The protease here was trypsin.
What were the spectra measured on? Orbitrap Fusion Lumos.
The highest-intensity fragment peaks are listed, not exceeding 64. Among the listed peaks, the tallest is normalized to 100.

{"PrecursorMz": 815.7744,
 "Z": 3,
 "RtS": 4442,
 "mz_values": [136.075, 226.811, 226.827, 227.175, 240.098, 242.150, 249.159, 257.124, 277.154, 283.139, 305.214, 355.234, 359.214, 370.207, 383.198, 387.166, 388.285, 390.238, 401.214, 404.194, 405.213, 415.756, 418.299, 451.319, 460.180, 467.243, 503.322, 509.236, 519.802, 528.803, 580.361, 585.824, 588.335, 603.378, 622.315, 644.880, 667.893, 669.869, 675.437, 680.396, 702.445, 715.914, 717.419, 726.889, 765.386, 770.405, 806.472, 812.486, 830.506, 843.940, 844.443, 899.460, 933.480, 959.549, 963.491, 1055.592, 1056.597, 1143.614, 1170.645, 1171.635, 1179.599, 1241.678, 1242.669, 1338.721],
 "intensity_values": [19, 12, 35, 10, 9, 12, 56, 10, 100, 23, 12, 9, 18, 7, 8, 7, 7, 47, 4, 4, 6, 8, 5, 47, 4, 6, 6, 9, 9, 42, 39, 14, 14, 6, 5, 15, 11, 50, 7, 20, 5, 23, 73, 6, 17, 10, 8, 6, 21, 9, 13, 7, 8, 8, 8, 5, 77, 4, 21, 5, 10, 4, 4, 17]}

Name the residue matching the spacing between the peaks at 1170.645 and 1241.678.
It works out to 71.033, which fits alanine (A) (residue mass 71.037).

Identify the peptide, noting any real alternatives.
YLLLQQFSNPANPEIHEK[TMTpro]
P(correct): 99%
Could also be: none close

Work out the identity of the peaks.
imm Y	136.075
int. LL	227.175
int. LQ	242.150
a2	249.159
int. QQ	257.124
b2	277.154
int. NPA	283.139
intact tag	305.214
int. LLQ	355.234
y3++	359.214
int. LQQ	370.207
b3	390.238
int. QQF	404.194
y4++	415.756
y1	451.319
b4	503.322
int. EIHE	509.236
y6-H2O++	519.802
y6++	528.803
y2	580.361
y7++	585.824
int. PANPEI	622.315
y9++	669.869
y3	717.419
y10++	726.889
y11++	770.405
y4-H2O	812.486
y4	830.506
y12++	843.940
y12++ iso1	844.443
y13-NH3++	899.460
b16++	933.480
y5	959.549
y14-NH3++	963.491
y6	1056.597
y7	1170.645
y8	1241.678
y9	1338.721

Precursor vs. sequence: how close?
Error -0.4 ppm vs. calculated m/z 815.7748.

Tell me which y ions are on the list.
y1, y2, y3, y4, y5, y6, y7, y8, y9, y10, y11 and y12.

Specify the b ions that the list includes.
b2, b3, b4 and b16.